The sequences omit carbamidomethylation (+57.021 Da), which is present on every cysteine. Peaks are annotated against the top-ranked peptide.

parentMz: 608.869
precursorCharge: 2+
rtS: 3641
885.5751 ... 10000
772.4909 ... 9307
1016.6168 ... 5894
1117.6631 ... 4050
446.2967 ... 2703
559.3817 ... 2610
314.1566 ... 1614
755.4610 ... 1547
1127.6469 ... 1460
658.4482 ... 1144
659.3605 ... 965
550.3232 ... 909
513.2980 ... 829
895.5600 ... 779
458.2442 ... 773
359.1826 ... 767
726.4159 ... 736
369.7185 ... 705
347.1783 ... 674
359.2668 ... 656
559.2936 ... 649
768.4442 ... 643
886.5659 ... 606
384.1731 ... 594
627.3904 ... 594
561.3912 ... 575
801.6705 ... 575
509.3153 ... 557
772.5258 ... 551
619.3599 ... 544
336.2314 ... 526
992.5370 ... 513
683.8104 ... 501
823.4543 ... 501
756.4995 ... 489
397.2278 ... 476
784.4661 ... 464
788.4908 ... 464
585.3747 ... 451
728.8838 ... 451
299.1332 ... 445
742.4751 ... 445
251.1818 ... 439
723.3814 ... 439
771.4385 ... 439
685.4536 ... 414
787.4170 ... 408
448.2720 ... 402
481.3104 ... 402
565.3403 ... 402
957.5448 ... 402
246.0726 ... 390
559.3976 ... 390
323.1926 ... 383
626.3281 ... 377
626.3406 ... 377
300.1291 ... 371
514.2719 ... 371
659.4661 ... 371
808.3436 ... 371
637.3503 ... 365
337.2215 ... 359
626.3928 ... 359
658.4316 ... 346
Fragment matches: 359.2668 is y3 +VLK; 446.2967 is y4 +S; 559.3817 is y5 +L; 658.4482 is y6 +V; 772.4909 is y7 +N; 885.5751 is y8 +L; 1016.6168 is y9 +M; 1117.6631 is y10 +T; 559.2936 is b5; 771.4385 is b7 +VL; 957.5448 is b9 +SV; 755.4610 is y7-NH3; 314.1566 is b3-H2O; 458.2442 is internal MLNV
Likeliest peptide: VTMLNVLSVLK
Confidence: almost certain
Runners-up: none close
Elemental formula: C55H101N13O15S | Theoretical neutral mass: 1215.7261 Da | Intensity explained: 61% | Precursor neutral mass: 1215.723 Da

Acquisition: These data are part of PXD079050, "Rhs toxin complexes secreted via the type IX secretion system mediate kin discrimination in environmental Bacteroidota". The sample was prepared from Chryseobacterium nematophagum. Conditions of this sample: material: culture supernatant (secreted proteins); genotype: wild type; time: overnight culture; extract: TCA precipitation. Digest: trypsin. Note that the instrument was timsTOF HT.